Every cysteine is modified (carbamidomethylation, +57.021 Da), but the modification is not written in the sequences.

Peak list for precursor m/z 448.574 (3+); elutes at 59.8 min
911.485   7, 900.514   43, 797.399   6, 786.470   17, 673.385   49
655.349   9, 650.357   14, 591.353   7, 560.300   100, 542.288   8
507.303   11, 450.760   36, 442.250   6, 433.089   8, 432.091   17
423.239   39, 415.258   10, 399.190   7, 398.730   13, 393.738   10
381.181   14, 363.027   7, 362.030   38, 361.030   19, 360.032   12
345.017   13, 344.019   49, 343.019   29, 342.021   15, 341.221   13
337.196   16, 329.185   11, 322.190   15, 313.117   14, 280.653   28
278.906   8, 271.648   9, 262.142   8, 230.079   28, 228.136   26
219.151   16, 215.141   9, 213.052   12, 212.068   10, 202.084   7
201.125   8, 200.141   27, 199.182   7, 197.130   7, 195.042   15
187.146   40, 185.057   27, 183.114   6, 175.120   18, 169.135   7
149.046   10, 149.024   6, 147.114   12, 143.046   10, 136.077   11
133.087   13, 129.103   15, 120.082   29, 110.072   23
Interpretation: DNTINLIHTFR (prob. 0.99)
Modifications: none
Molecular formula: C59H94N18O18
Matched intensity: 58%
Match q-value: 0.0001
Neutral mass: 1342.700 Da
What each peak is:
m/z 560.300: y4
m/z 673.385: y5
m/z 900.514: y7
m/z 187.146: int TI-CO
m/z 423.239: y3
m/z 450.760: y7²⁺
m/z 120.082: imm. F
m/z 230.079: b2
m/z 280.653: y4²⁺
m/z 200.141: int IN-CO
m/z 228.136: int IN
m/z 110.072: imm. H
m/z 175.120: y1
m/z 786.470: y6
m/z 337.196: y5²⁺
m/z 322.190: y2
m/z 313.117: b3-H2O
m/z 341.221: int INL
m/z 213.052: b2-NH3
m/z 507.303: y8²⁺
m/z 329.185: int NTI
m/z 393.738: y6²⁺
m/z 212.068: b2-H2O
m/z 215.141: int TI
m/z 271.648: y4-H2O²⁺
m/z 542.288: y4-H2O
m/z 197.130: int TI-H2O
m/z 202.084: a2
m/z 442.250: y7-NH3²⁺

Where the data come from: This sample is of Homo sapiens origin. Conditions of this sample: strain: HEK293T; material: cells. enzyme=trypsin. Recorded on Orbitrap Fusion Lumos.